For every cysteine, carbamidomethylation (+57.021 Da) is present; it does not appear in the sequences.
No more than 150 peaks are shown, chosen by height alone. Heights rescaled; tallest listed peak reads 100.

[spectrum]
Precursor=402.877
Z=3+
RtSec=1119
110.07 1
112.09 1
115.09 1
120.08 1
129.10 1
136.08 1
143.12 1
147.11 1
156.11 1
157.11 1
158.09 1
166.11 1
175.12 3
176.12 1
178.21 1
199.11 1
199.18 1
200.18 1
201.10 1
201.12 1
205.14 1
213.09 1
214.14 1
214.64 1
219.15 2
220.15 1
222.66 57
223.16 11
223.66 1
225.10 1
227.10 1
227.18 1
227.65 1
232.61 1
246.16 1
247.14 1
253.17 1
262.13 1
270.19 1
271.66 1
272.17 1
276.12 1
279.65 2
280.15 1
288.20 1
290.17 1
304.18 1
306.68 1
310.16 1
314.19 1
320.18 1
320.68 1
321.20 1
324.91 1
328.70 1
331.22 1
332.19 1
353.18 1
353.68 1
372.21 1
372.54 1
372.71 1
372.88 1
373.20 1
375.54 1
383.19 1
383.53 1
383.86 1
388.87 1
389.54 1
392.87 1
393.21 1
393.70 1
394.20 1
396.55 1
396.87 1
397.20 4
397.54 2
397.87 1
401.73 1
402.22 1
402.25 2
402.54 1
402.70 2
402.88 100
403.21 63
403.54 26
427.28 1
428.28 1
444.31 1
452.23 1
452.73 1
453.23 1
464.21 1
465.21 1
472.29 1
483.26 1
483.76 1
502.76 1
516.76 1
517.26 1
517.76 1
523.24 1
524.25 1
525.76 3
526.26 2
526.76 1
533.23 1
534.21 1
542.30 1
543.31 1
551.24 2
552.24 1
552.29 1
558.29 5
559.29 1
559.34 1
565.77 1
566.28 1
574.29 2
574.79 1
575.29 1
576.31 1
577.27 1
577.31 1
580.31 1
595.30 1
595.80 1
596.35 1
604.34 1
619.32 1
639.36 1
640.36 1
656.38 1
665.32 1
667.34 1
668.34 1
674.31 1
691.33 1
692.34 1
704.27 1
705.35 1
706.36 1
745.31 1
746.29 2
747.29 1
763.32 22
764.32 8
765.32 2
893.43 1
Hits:
* RFCSPDLRR: 0.99
Mods: only the fixed ones; Theoretical neutral mass: 1205.6088 Da; Backbone bonds with an ion: 7 of 8; Neutral mass: 1205.609 Da; Stretches of unproven order: P5-D6
Interpreted peaks: imm(R-NH3) (112.09) | imm(F) (120.08) | y1-H2O+ (157.11) | y1-NH3+ (158.09) | y2++ (166.11) | y1+ (175.12) | y1+ isotope (176.12) | PD internal (213.09) | y3-NH3++ (214.14) | y3-NH3++ isotope (214.64) | y3++ (222.66) | y3++ isotope (223.16) | y3++ 2nd isotope (223.66) | b3++ (232.61) | LR internal (270.19) | y4-NH3++ (271.66) | b4++ (276.12) | b2+ (304.18) | y2-NH3+ (314.19) | y5-NH3++ (320.18) | y5-NH3++ isotope (320.68) | y5++ (328.70) | y2+ (331.22) | y6++ (372.21) | y6++ isotope (372.71) | precursor-H2O+++ (396.87) | precursor-NH3+++ (397.20) | precursor-NH3+++ isotope (397.54) | precursor-NH3+++ 2nd isotope (397.87) | precursor+++ (402.88) | precursor+++ isotope (403.21) | precursor+++ 2nd isotope (403.54) | y3-NH3+ (427.28) | y3-NH3+ isotope (428.28) | y3+ (444.31) | y7++ (452.23) | y7++ isotope (452.73) | y7++ 2nd isotope (453.23) | b3+ (464.21) | b3+ isotope (465.21) | b8++ (516.76) | b8++ isotope (517.26) | b8++ 2nd isotope (517.76) | a4+ (523.24) | a4+ isotope (524.25) | y8++ (525.76) | y8++ isotope (526.26) | y8++ 2nd isotope (526.76) | b4-H2O+ (533.23) | b4-NH3+ (534.21) | y4-NH3+ (542.30) | y4-NH3+ isotope (543.31) | b4+ (551.24) | b4+ isotope (552.24) | y5-NH3+ (639.36) | y5-NH3+ isotope (640.36) | y5+ (656.38) | b6-H2O+ (745.31) | b6-NH3+ (746.29) | b6-NH3+ isotope (747.29) | b6+ (763.32) | b6+ isotope (764.32) | b6+ 2nd isotope (765.32)

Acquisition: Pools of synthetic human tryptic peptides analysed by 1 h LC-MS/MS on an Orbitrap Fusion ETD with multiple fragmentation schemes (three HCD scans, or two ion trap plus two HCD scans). Sample details: run type: standard. Fragmented using HCD. These are synthetic peptides, not a digest.